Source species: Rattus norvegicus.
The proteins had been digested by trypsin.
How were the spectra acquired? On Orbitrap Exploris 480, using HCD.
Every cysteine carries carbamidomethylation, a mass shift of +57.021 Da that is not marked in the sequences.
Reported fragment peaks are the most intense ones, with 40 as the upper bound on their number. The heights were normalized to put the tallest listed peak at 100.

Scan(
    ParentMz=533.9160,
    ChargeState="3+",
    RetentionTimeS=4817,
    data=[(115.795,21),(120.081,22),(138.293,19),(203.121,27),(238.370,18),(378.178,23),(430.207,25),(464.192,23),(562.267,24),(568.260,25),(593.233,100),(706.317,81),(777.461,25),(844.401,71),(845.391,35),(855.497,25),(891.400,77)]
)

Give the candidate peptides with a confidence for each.
VMFSPFGQIEECR
ID confidence: 99%
Other contenders: none

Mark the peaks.
464.192 (y3) | 593.233 (y4) | 706.317 (y5) | 891.400 (y7) | 568.260 (y9²⁺) | 378.178 (b3) | 562.267 (b5) | 203.121 (a2) | 430.207 (internal-PFGQ) | 120.081 (immonium F)

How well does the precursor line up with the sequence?
We calculate m/z 533.9147, so the error is +2.5 ppm.

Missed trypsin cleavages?
Count: 0.

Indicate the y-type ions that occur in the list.
y3, y4, y5, y7 and y9.

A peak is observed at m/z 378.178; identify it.
For m/z 378.178, the assignment is b3: the first 3 residues (VMF), charge 1+.